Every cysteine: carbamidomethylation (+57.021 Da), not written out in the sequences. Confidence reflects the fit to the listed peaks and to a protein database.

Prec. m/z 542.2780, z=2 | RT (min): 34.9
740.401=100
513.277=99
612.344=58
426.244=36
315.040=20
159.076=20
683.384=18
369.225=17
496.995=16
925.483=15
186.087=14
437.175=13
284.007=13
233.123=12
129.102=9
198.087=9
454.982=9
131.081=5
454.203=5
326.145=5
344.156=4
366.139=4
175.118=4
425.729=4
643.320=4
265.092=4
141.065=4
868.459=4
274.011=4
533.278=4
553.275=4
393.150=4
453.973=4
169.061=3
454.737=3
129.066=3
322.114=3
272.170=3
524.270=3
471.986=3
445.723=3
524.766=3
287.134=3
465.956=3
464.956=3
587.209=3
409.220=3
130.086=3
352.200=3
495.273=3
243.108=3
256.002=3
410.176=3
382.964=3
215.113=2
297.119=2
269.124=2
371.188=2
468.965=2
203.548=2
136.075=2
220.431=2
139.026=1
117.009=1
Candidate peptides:
- GTGQGAVSGPPR [firm, 99%]
Mods: none
Chemical formula: C44H74N16O16
Bonds covered: 10 of 11
Organism: Homo sapiens
Order not fixed by the main ion series: G1-T2
Annotated peaks:
129.066: int. GA
131.081: a2
141.065: b2-H2O
159.076: b2
175.118: y1
186.087: int. GQ
198.087: b3-H2O
243.108: int. GQG
269.124: int. TGQ-H2O
272.170: y2
287.134: int. TGQ
326.145: b4-H2O
344.156: b4
352.200: y3-NH3
369.225: y3
409.220: y4-NH3
425.729: y9-H2O++
426.244: y4
454.203: b6-H2O
513.277: y5
533.278: parent-H2O++
553.275: b7-H2O
612.344: y6
683.384: y7
740.401: y8
868.459: y9
925.483: y10

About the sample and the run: The biological source of the sample is Homo sapiens. Fragmentation method: HCD.